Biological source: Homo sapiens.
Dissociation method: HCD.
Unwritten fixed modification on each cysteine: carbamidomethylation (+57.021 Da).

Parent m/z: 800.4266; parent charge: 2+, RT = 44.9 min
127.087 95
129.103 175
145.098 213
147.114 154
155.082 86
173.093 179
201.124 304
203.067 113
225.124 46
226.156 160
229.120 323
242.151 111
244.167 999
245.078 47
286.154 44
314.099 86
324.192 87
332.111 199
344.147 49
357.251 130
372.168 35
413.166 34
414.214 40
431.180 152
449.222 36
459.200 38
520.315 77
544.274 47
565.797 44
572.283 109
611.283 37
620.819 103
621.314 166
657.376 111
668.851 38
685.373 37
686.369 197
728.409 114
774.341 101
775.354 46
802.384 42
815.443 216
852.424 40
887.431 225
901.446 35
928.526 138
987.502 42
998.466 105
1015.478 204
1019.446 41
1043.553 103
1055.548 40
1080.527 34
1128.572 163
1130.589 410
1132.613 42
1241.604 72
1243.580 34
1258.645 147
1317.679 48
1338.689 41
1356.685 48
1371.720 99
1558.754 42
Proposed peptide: EVLQSDLSAHYIPK (99%)
PTMs: none
Chemical formula: C72H114N18O23
Calculated mass: 1598.8304 Da
Precursor error: +5.1 ppm
Explained intensity: 63%
Bonds covered: 12 of 13
Protein: Protein phosphatase 1E (PPM1E, Q8WY54)
Protein positions: 172-185
Taxon: Homo sapiens
Neutral mass: 1598.839 Da
Order not shown by the fragments: E1-V2
Annotation: 129.103 y1-H2O+ | 147.114 y1+ | 201.124 a2+ | 203.067 internal SD | 226.156 y2-H2O+ | 229.120 b2+ | 242.151 internal LQ | 244.167 y2+ | 324.192 b3-H2O+ | 357.251 y3+ | 372.168 internal AHY | 414.214 internal HYI | 459.200 internal SAHY | 520.315 y4+ | 565.797 y10++ | 620.819 y11-H2O++ | 621.314 y11-NH3++ | 657.376 y5+ | 686.369 y12++ | 728.409 y6+ | 815.443 y7+ | 928.526 y8+ | 1043.553 y9+ | 1080.527 b10+ | 1130.589 y10+ | 1241.604 y11-NH3+ | 1258.645 y11+ | 1338.689 b12-H2O+ | 1356.685 b12+ | 1371.720 y12+